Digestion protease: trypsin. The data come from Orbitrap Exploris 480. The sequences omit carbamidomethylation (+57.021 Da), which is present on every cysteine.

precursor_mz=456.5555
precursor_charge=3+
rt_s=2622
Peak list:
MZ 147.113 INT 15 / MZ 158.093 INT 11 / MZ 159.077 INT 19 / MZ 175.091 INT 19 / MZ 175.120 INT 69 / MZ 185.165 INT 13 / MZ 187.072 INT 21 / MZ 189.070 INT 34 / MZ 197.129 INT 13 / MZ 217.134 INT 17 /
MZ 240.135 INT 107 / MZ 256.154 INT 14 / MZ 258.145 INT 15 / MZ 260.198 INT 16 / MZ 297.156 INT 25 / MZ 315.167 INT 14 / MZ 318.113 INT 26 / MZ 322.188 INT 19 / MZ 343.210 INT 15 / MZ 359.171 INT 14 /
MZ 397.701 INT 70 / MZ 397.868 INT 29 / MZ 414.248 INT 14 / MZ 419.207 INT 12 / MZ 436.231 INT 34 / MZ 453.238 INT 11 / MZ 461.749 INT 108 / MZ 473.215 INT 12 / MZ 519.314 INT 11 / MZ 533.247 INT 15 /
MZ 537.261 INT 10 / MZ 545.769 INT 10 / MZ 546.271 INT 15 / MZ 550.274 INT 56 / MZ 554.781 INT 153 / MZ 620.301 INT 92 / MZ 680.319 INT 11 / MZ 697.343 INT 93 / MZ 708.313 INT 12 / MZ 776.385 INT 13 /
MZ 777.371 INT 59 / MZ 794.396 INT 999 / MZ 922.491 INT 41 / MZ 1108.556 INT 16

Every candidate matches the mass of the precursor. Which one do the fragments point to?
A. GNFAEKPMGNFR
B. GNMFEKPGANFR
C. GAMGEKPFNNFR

Pick C, GAMGEKPFNNFR. Matched b and y ions per candidate: 3 for A, 3 for B and 12 for C.

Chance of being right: 99%
Labelled peaks: 175.120: y(1)+, 322.188: y(2)+, 436.231: y(3)+, 550.274: y(4)+, 697.343: y(5)+, 794.396: y(6)+, 397.701: y(6)++, 922.491: y(7)+, 461.749: y(7)++, 1108.556: y(9)+, 554.781: y(9)++, 620.301: y(10)++, 158.093: y(1)-NH3+, 419.207: y(3)-NH3+, 533.247: y(4)-NH3+, 680.319: y(5)-NH3+, 777.371: y(6)-NH3+, 453.238: y(7)-NH3++, 546.271: y(9)-NH3++, 159.077: int(GE-CO), 187.072: int(GE), 189.070: int(MG), 240.135: int(EK-H2O), 258.145: int(EK), 297.156: int(GEK-H2O), 315.167: int(GEK), 318.113: int(MGE), 359.171: int(PFN), 473.215: int(PFNN)